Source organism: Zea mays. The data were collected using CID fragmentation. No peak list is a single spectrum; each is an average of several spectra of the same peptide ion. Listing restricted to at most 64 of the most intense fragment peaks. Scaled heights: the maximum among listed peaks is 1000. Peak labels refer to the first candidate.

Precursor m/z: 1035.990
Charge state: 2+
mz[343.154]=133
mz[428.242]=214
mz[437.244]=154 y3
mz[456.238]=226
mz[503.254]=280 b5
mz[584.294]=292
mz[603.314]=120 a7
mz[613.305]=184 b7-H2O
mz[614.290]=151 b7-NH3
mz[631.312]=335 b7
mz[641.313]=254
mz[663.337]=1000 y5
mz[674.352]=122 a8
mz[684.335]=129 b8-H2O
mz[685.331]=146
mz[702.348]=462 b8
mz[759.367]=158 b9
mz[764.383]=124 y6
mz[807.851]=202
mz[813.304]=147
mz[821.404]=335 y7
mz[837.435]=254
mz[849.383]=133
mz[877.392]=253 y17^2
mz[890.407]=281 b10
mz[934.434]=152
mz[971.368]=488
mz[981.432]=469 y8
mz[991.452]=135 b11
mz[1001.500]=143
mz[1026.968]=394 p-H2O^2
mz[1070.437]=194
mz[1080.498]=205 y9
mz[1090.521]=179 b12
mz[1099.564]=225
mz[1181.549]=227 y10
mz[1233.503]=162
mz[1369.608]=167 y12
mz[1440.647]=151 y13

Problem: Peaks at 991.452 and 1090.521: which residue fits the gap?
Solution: The separation is 99.069, consistent with valine (V) at residue mass 99.068.

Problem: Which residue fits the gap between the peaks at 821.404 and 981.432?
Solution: The gap comes to 160.028. The residue that fits is cysteine (C) with carbamidomethylation, residue mass 160.031.

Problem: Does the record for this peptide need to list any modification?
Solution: Modified: yes (carbamidomethylation on C13).

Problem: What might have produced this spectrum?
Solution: FGIGQGAAGMTVC[Carbamidomethyl]GTPEYVR
Conf.: near certain
Other contenders: none

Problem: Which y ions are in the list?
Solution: y3, y5, y6, y7, y8, y9, y10, y12, y13 and y17.

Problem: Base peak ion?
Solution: The signal at m/z 663.337 is annotated y5: the last 5 residues (PEYVR), charge 1+.

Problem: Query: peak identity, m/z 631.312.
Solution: For m/z 631.312, the assignment is b7: the first 7 residues (FGIGQGA), charge 1+.